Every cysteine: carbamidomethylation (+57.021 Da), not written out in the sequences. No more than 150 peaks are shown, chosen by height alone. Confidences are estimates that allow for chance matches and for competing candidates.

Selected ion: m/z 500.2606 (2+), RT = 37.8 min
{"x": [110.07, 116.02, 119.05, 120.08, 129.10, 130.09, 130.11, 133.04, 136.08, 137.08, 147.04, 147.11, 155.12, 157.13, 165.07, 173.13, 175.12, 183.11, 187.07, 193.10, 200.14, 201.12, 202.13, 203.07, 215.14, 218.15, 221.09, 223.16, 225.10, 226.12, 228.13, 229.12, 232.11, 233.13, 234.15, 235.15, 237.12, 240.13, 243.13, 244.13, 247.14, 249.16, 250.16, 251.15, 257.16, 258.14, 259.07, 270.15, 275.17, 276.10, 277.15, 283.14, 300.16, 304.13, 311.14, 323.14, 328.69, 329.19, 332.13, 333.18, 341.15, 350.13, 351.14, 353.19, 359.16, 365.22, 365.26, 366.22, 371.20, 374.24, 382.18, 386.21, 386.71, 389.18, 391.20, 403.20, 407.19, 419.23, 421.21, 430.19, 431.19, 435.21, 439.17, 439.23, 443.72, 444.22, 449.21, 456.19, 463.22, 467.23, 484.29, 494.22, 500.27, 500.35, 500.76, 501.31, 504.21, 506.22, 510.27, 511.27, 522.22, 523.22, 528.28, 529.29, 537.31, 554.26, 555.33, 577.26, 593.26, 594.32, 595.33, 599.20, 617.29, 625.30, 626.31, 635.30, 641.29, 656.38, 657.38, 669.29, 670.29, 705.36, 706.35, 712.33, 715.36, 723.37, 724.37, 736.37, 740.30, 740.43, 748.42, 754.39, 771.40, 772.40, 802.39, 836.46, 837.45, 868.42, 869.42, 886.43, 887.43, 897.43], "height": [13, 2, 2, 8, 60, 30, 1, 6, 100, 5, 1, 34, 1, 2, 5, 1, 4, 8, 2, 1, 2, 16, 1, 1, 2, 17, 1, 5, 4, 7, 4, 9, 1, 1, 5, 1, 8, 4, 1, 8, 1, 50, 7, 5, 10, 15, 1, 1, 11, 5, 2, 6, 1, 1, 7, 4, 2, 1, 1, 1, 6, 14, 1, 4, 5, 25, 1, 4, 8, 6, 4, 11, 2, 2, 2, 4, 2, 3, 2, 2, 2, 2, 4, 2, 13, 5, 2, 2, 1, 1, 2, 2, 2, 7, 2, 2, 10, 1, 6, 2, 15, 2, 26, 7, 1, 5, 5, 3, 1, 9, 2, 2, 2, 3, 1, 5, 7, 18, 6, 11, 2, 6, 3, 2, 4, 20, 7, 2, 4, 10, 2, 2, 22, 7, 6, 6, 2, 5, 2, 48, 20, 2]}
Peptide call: IDDKYFAK
Conf.: very high
Monoisotopic mass: 998.5073 Da; Mass error: -0.6 ppm; Explained intensity: 57%; Cleavages seen: 7 of 7; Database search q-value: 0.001; Measured neutral mass: 998.507 Da; Order taken from the database: none
Peak annotations: y(1) (147.11), y(2) (218.15), y(3) (365.22), y(4) (528.28), y(5) (656.38), y(5)++ (328.69), y(6) (771.40), y(6)++ (386.21), y(7) (886.43), y(7)++ (443.72), b(2) (229.12), b(5) (635.30), y(1)-H2O (129.10), y(1)-NH3 (130.09), y(2)-H2O (200.14), y(4)-H2O (510.27), y(7)-H2O (868.42), y(7)-NH3++ (435.21), b(5)-H2O (617.29), a(2) (201.12), int DK (244.13), int YF-CO (283.14), int YF (311.14), int DDK (359.16), int YFA (382.18), int DKY (407.19), int KYF (439.23), int DDKY (522.22), int DKYF (554.26), immonium F (120.08), immonium Y (136.08), y(1)-H2O isotope (130.11), immonium Y isotope (137.08), a(2) isotope (202.13), y(5)++ isotope (329.19), y(3) isotope (366.22), y(6)++ isotope (386.71), y(7)++ isotope (444.22), int DDKY isotope (523.22), y(4) isotope (529.29), y(5) isotope (657.38), y(7)-H2O isotope (869.42), y(7) isotope (887.43)

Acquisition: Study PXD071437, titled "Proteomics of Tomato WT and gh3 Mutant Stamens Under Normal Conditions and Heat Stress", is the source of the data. The analysed material came from Solanum lycopersicum. Experimental condition: strain: Micro-Tom; material: stamens from 10 mm floral buds. Digested with trypsin. Instrument: Q Exactive.